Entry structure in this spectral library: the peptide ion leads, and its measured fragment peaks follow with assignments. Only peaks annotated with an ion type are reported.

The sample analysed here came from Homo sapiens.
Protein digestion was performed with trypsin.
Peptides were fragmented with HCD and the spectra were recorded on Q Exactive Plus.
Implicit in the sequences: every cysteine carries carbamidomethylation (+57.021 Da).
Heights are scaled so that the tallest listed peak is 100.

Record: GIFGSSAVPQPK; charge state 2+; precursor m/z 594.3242
101.07   12 <imm(Q)>
120.08   100 <imm(F)>
129.10   55 <y1-H2O>
130.09   13 <y1-NH3>
143.12   37 <a2>
147.11   24 <y1>
171.11   14 <b2>
197.13   10 <int VP>
205.10   9 <int FG>
226.12   21 <int PQ>
244.17   37 <y2>
434.24   6 <a5>
462.23   10 <b5>
469.28   50 <y4>
568.34   8 <y5>
639.38   7 <y6>
726.41   9 <y7>
813.44   7 <y8>
870.47   19 <y9>
1017.54   8 <y10>
Match probability: 0.99

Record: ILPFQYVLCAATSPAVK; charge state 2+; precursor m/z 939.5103
101.07   18 <imm(Q)>
120.08   30 <imm(F)>
129.10   16 <y1-H2O>
147.11   17 <y1>
199.18   31 <a2>
227.18   19 <b2>
373.19   100 <int PFQ>
414.27   70 <y4>
501.30   23 <y5>
536.25   47 <int PFQY>
602.35   19 <y6>
635.32   27 <int PFQYV>
673.39   25 <y7>
744.42   28 <y8>
748.40   17 <int PFQYVL>
904.45   53 <y9>
1017.54   73 <y10>
1116.61   40 <y11>
1279.67   39 <y12>
Match probability: 0.99

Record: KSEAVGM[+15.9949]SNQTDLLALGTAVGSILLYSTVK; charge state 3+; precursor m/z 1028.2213
129.10   44 <y1-H2O>
147.11   23 <y1>
347.23   24 <y3>
434.26   49 <y4>
515.28   37 <b5>
597.32   47 <y5>
632.78   39 <b12 2+>
680.82   13 <b13-NH3 2+>
689.32   32 <b13 2+>
710.41   32 <y6>
719.34   19 <b7>
737.36   12 <b14-NH3 2+>
745.86   23 <b14 2+>
772.36   15 <b15-H2O 2+>
781.37   38 <b15 2+>
823.50   42 <y7>
837.91   13 <b16 2+>
936.57   15 <y8>
1023.61   29 <y9>
1080.63   100 <y10>
1179.70   69 <y11>
1250.72   17 <y12>
1351.78   13 <y13>
1377.61   18 <b13>
1390.77   16 <y14-H2O>
1408.81   47 <y14>
1561.74   13 <b15>
Match probability: 0.99

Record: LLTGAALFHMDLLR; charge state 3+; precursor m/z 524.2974
110.07   42 <imm(H)>
120.08   67 <imm(F)>
159.08   18 <int TG>
175.12   43 <y1>
199.18   100 <a2>
200.10   16 <int GAA>
215.14   14 <int LT>
227.18   31 <b2>
230.11   44 <int TGA>
301.15   26 <int TGAA>
392.71   35 <y6 2+>
401.29   30 <y3>
466.24   13 <y7 2+>
516.31   16 <y4>
647.35   46 <y5>
672.85   15 <y12 2+>
784.41   64 <y6>
931.48   57 <y7>
1044.57   19 <y8>
Match probability: 0.99